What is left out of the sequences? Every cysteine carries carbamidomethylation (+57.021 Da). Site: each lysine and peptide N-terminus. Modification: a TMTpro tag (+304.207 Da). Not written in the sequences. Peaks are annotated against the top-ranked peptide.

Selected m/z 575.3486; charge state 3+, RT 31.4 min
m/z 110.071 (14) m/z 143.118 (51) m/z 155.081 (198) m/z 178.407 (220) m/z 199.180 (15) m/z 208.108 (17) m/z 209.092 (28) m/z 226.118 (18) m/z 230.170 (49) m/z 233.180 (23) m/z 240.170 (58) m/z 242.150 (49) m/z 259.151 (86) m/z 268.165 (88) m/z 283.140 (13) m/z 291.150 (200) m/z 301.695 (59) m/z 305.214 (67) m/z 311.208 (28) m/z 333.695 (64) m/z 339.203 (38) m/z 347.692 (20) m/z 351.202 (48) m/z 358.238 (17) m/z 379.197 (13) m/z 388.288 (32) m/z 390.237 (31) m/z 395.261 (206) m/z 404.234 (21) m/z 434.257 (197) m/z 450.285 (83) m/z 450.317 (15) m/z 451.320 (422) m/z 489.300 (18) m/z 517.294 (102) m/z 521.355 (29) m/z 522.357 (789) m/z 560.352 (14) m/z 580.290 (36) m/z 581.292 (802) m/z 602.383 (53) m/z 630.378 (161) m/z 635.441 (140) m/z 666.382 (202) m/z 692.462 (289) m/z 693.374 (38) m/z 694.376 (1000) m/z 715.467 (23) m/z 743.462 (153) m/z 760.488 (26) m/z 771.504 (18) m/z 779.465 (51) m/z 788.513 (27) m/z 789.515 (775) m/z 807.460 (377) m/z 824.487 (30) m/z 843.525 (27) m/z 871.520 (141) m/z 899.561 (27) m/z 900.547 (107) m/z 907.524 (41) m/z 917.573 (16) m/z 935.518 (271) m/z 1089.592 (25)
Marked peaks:
155.081  int(PG)
226.118  int(QP)
242.150  int(IQ)
268.165  int(PGI)
283.140  int(QPG)
305.214  cleaved tag
339.203  int(IQP)
395.261  y5++
434.257  b1+
451.320  y1+
517.294  b2-CH4SO+
522.357  y2+
581.292  b2+
630.378  b3-CH4SO+
635.441  y3+
666.382  a3+
692.462  y4+
694.376  b3+
743.462  b4-CH4SO+
779.465  a4+
789.515  y5+
807.460  b4+
871.520  b5-CH4SO+
900.547  y6-NH3+
907.524  a5+
917.573  y6+
935.518  b5+
1089.592  b7+
First choice: EM[+15.9949]IIQPGIAK
Posterior probability: 0.99
Formula: C65[13C]14H136N14[15N]4O21S
Calculated mass: 1723.0199 Da
Precursor mass error: +2.3 ppm
Intensity explained: 81%
Bond coverage: 9 of 9
Protein: TBC1 domain family member 13 (TBC1D13, Q9NVG8)
Protein positions: 76-85
Taxon: Homo sapiens
Measured neutral mass: 1723.024 Da
Order not fixed by the main ion series: none

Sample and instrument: Sample from Homo sapiens. The protease used was trypsin. Data were collected with HCD fragmentation on Orbitrap Fusion Lumos.